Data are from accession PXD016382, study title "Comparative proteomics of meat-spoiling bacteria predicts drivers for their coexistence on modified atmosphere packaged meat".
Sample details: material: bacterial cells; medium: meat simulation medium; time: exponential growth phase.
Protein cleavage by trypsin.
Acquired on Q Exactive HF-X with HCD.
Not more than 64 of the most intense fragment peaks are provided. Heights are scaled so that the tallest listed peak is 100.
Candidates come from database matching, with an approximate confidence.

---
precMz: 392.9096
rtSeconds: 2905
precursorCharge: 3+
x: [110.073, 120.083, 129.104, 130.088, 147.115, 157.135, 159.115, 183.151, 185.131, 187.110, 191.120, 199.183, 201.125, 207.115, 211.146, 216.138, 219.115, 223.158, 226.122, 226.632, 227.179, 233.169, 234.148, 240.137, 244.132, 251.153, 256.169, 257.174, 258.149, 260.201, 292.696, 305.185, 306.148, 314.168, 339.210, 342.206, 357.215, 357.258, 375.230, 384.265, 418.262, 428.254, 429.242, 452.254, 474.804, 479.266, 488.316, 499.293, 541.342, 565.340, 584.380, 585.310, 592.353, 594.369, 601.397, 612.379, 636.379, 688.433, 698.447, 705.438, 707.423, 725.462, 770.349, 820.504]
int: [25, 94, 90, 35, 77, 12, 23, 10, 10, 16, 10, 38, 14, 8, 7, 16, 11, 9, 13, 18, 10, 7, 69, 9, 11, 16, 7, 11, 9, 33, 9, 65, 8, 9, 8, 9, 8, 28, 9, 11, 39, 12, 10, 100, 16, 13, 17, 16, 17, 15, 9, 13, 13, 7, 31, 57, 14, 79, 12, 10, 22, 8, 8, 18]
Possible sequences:
#1 LDKLAAIFASK | 99%
Chemical formula: C55H93N13O15; Precursor mass error: +13.2 ppm; Intensity explained: 60%; Bond coverage: 9 of 10; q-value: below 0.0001; Order taken from the database: L1-D2
Peak identities: imm F 120.083; y1-H2O 129.104; y1-NH3 130.088; y1 147.115; internal-LA-CO 157.135; internal-LA 185.131; internal-FA-CO 191.120; a2 201.125; y2-H2O 216.138; internal-FA 219.115; y4++ 226.632; y2 234.148; internal-DK 244.132; internal-LAA 256.169; y3 305.185; internal-FAS 306.148; b3-H2O 339.210; b3 357.215; internal-KLAA 384.265; b8-NH3++ 428.254; y4 452.254; y9++ 474.804; b5 541.342; y5 565.340; a6 584.380; b6-H2O 594.369; b6 612.379; y6 636.379; y7 707.423; b7 725.462; y8 820.504